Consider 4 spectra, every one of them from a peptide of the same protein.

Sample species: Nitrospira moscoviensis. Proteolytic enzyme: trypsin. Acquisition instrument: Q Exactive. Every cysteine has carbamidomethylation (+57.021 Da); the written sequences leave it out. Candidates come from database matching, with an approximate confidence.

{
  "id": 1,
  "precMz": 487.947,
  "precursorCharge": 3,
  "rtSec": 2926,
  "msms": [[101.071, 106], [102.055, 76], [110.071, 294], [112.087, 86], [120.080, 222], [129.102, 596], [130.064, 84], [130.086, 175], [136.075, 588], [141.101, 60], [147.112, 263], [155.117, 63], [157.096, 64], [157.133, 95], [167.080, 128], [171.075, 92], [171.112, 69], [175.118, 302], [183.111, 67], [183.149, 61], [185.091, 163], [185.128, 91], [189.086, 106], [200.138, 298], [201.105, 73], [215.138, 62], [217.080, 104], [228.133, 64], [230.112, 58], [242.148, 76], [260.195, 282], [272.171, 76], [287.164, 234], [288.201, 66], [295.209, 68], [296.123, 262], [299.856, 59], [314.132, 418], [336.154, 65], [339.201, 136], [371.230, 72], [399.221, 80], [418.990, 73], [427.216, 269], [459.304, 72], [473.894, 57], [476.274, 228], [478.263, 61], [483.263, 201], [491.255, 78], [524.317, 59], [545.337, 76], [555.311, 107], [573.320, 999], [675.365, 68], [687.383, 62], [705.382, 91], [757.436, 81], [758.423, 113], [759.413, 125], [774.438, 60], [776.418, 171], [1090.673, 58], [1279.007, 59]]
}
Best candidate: AKLQTYALPSELK, 99%
Peak identities: 101.071 = Imm-Q; 102.055 = Imm-E; 129.102 = y1-H2O; 130.086 = y1-NH3; 136.075 = Imm-Y; 147.112 = y1; 157.096 = internal-PS-CO; 157.133 = internal-AL-CO; 167.080 = internal-PS-H2O; 183.111 = b2-NH3; 185.091 = internal-PS; 185.128 = internal-AL; 189.086 = internal-SE-CO; 200.138 = b2; 217.080 = internal-SE; 230.112 = internal-QT; 242.148 = internal-LQ; 260.195 = y2; 287.164 = y5(2+); 295.209 = b3-H2O; 296.123 = internal-PSE-H2O; 314.132 = internal-PSE; 336.154 = internal-TYA; 371.230 = y3-H2O; 427.216 = internal-LPSE; 476.274 = y4; 524.317 = b5-H2O; 555.311 = y5-H2O; 573.320 = y5; 687.383 = b6-H2O; 705.382 = b6; 757.436 = y7; 758.423 = b7-H2O; 776.418 = b7

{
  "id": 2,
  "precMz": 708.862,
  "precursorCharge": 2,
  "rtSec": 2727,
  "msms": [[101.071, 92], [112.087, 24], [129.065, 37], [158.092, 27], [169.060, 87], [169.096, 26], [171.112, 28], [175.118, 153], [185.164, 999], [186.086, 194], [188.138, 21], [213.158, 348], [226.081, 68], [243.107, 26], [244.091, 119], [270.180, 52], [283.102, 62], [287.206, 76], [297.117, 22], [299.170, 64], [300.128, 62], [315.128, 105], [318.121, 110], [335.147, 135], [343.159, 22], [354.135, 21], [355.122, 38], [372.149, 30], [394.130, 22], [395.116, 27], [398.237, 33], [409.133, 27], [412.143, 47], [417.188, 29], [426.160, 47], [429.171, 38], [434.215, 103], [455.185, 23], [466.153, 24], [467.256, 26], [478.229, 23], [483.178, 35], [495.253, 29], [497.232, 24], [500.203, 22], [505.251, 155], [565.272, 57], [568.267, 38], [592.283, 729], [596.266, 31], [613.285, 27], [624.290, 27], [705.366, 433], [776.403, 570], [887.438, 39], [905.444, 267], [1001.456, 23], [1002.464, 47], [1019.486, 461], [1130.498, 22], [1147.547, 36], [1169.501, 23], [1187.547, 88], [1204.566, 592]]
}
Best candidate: VIGQNEAISAVCR, 99%
Peak identities: 101.071 = Imm-Q; 112.087 = Imm-R-NH3; 158.092 = y1-NH3; 171.112 = internal-IG; 175.118 = y1; 185.164 = a2; 186.086 = internal-GQ; 213.158 = b2; 226.081 = internal-NE-H2O; 243.107 = internal-QN; 244.091 = internal-NE; 270.180 = b3; 297.117 = internal-NEA-H2O; 299.170 = internal-IGQ; 300.128 = internal-GQN; 315.128 = internal-NEA; 318.121 = y2-NH3; 335.147 = y2; 372.149 = internal-QNE; 398.237 = b4; 417.188 = y3-NH3; 429.171 = internal-GQNE; 434.215 = y3; 495.253 = b5-NH3; 505.251 = y4; 565.272 = y10-H2O(2+); 592.283 = y5; 624.290 = b6-NH3; 705.366 = y6; 776.403 = y7; 887.438 = y8-H2O; 905.444 = y8; 1002.464 = y9-NH3; 1019.486 = y9; 1147.547 = y10; 1187.547 = y11-NH3; 1204.566 = y11

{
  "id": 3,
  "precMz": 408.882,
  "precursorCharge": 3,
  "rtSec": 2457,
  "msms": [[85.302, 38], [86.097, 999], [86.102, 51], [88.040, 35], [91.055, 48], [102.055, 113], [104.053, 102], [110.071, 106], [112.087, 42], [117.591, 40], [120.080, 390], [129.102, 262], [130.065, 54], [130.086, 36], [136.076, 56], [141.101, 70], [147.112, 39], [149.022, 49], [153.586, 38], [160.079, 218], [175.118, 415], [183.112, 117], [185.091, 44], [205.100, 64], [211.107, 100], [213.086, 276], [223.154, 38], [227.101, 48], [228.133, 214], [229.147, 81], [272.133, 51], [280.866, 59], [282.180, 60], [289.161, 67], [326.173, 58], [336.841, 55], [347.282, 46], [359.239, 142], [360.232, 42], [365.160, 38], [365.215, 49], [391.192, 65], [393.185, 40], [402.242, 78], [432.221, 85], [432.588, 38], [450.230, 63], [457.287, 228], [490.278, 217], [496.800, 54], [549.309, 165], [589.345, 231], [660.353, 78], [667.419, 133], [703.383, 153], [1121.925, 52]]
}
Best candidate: KSFSPEFLNR, 99%
Peak identities: 86.097 = Imm-L/I; 102.055 = Imm-E; 112.087 = Imm-R-NH3; 120.080 = Imm-F; 175.118 = y1; 272.133 = y2-NH3; 289.161 = y2; 402.242 = y3; 432.221 = b4-H2O; 450.230 = b4; 549.309 = y4
Likely interfering peptide: LNVMAIR, 2+, precursor 408.74. Ions: 228.133 = b2; 359.239 = y3; 490.278 = y4; 589.345 = y5; 703.383 = y6

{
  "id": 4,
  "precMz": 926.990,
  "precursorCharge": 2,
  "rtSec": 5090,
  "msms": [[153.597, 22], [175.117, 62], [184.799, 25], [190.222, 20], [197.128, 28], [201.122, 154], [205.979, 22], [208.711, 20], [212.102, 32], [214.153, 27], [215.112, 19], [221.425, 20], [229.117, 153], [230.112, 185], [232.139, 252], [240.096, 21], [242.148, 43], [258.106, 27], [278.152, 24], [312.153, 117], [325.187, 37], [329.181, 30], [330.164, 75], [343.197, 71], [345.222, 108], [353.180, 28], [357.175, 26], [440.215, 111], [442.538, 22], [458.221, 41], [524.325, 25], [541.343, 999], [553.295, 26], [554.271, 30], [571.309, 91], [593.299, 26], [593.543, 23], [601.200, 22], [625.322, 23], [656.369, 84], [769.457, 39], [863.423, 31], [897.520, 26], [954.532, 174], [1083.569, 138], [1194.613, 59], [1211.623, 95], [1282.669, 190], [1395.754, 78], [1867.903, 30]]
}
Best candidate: DLTQLAQEGQLDPVIGR, 99%
Peak identities: 175.117 = y1; 197.128 = internal-PV; 201.122 = a2; 212.102 = internal-TQ-H2O; 214.153 = internal-QL-CO; 215.112 = y2-NH3; 229.117 = b2; 230.112 = internal-TQ; 232.139 = y2; 240.096 = internal-QE-H2O; 242.148 = internal-QL; 258.106 = internal-QE; 312.153 = b3-H2O; 325.187 = internal-LTQ-H2O; 330.164 = b3; 343.197 = internal-LTQ; 345.222 = y3; 357.175 = internal-QLD; 440.215 = b4-H2O; 458.221 = b4; 541.343 = y5; 553.295 = b5-H2O; 554.271 = b5-NH3; 571.309 = b5; 625.322 = b6-NH3; 656.369 = y6; 769.457 = y7; 897.520 = y8; 954.532 = y9; 1083.569 = y10; 1194.613 = y11-NH3; 1211.623 = y11; 1282.669 = y12; 1395.754 = y13

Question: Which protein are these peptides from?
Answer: Negative regulator of genetic competence ClpC/MecB (clpC, A0A0K2GD33).

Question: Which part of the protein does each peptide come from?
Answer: DLTQLAQEGQLDPVIGR (166-182), AKLQTYALPSELK (399-411), VIGQNEAISAVCR (507-519), KSFSPEFLNR (691-700).

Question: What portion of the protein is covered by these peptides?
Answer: The protein has 808 residues and they cover 53 of them (7%).